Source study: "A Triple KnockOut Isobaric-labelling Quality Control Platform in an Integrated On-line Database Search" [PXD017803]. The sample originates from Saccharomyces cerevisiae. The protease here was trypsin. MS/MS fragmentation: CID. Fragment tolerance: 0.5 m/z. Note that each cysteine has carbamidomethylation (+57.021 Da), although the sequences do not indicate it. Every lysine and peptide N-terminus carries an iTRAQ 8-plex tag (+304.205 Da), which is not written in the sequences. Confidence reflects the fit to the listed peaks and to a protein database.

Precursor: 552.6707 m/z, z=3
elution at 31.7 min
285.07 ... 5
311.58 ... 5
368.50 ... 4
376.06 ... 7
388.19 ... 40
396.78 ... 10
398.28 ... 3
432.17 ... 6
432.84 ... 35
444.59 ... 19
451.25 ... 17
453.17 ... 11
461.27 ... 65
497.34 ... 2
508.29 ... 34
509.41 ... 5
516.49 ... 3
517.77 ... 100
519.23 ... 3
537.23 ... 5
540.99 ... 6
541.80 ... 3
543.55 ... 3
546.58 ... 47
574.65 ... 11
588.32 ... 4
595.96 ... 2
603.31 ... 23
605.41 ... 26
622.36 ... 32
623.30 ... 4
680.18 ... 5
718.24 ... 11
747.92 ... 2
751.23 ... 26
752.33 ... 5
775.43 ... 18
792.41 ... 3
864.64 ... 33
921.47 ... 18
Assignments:
- y5^2, 396.78
- b5^2, 432.84
- y1, 451.25
- y6^2, 453.17
- b6^2, 461.27
- y2, 508.29
- y2 13C, 509.41
- b7^2, 517.77
- parent-18^3, 546.58
- b8^2, 574.65
- b9^2 or y9^2, 603.31
- y3, 622.36
- y3 13C, 623.30
- b4, 751.23
- b4 13C, 752.33
- y5-17, 775.43
- y5, 792.41
- b6, 921.47
Best hit: FEVAIGLNGK
How sure: 99%
Lower-ranked matches: none
Modifications: only the fixed ones
Precursor error: +2.1 ppm
Backbone bonds with an ion: 6 of 9
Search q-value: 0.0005
Residues whose order the peaks leave open: F1-A4